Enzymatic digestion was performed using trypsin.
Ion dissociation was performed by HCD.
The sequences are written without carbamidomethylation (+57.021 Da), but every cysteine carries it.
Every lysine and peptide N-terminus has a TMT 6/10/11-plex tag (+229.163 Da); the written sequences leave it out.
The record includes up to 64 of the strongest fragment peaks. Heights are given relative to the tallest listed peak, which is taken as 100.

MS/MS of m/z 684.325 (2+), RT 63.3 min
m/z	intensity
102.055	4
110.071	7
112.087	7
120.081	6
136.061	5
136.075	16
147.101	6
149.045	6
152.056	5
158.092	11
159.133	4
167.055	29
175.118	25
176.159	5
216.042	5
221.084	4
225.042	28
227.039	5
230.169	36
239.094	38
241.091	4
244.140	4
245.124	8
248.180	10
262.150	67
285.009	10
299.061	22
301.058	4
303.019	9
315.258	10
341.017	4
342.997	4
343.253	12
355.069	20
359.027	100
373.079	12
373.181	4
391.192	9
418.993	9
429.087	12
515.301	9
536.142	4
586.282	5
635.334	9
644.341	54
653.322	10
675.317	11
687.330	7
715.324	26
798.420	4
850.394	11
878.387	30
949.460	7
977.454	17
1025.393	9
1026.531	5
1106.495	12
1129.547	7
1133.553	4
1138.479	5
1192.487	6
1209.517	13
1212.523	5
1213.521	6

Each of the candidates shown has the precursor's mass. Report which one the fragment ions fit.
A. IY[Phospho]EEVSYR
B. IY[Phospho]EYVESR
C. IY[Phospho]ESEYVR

Option B.

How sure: 0.99
Labelled peaks: 102.06 is imm. E | 112.09 is imm. R-NH3 | 136.08 is imm. Y | 158.09 is y1-NH3+ | 175.12 is y1+ | 216.04 is imm. Y(ph) | 230.17 is intact tag | 244.14 is y2-H2O+ | 245.12 is y2-NH3+ | 262.15 is y2+ | 315.26 is a1+ | 343.25 is b1+ | 373.18 is y3-H2O+ | 391.19 is y3+ | 536.14 is Y[Phospho]EY internal | 586.28 is b2+ | 635.33 is prec-H3PO4++ | 653.32 is y5+ | 675.32 is prec-H2O++ | 687.33 is a3+ | 715.32 is b3+ | 850.39 is a4+ | 878.39 is b4+ | 949.46 is a5+ | 977.45 is b5+ | 1025.39 is y7+ | 1106.50 is b6+